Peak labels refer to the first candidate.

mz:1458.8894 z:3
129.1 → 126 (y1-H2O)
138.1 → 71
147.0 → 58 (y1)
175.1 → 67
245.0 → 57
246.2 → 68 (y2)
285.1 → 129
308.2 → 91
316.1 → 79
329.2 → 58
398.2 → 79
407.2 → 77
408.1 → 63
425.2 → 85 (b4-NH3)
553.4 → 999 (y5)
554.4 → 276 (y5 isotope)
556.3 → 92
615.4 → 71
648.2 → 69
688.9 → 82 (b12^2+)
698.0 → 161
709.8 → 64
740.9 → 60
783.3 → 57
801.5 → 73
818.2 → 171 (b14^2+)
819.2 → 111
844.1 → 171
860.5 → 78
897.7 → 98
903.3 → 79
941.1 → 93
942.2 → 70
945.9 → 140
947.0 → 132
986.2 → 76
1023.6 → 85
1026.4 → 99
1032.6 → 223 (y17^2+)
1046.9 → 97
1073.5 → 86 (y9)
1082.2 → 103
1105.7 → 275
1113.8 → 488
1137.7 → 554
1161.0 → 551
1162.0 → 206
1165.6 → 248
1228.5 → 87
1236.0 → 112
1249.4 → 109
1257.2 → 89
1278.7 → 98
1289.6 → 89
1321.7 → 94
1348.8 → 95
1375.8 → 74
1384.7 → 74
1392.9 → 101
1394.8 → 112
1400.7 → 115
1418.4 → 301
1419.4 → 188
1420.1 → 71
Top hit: NAKKEDSDEDEDEEDEDDSDEDEDDEEEDEFEPPIVK isolated at M+1 (confidence 50%) / N(+0.98)AKKEDSDEDEDEEDEDDSDEDEDDEEEDEFEPPIVK (confidence 10%)
The 1 Da shift has two readings: isotope or deamidation.
Precursor neutral mass: 4373.646 Da (M+1 peak)

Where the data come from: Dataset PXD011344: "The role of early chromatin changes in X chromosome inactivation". Biological source: Mus musculus. Sample details: strain: TX1072 female embryonic stem cell line or derived clone; material: embryonic stem cell nuclear extract; extract: anti-FLAG immunoprecipitation, on-bead digest. Protease used: trypsin. Recorded with HCD fragmentation (instrument: Orbitrap Fusion). MS2 resolution: low (0.5 m/z tolerance).